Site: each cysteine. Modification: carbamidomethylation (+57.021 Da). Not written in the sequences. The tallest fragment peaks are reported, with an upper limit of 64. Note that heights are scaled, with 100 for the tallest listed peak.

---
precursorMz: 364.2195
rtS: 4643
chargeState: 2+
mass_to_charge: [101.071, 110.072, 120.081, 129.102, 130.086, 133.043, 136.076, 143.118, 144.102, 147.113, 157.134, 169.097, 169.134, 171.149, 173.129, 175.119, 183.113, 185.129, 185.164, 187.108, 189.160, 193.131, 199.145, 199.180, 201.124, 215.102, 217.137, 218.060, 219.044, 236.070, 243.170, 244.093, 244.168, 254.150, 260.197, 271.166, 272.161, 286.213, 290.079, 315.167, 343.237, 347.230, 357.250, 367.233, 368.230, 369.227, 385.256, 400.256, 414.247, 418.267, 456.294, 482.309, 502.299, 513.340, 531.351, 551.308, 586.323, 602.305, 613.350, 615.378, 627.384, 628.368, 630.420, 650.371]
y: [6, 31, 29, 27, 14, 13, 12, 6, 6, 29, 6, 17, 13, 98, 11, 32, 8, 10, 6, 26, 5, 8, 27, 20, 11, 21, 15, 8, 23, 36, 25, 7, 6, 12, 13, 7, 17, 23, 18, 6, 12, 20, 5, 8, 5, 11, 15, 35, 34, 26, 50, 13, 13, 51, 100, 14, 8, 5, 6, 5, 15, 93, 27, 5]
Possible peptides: {"VDLGVPK": "low", "VDGVPLK": "very low", "VDLPGVK": "very low"}
Neutral mass: 726.424 Da
Annotation (first sequence): 147.113 = y1, 244.168 = y2, 343.237 = y3, 400.256 = y4, 513.340 = y5, 628.368 = y6, 215.102 = b2, 129.102 = y1-18, 130.086 = y1-17, 187.108 = a2, 254.150 = internal GVP, 367.233 = internal LGVP

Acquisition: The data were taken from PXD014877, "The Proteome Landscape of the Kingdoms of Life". Recorded for this sample: organism: Gallus gallus; fraction: high-pH fraction 7. The protease used was trypsin. Spectra were acquired by HCD fragmentation; the instrument was Q Exactive.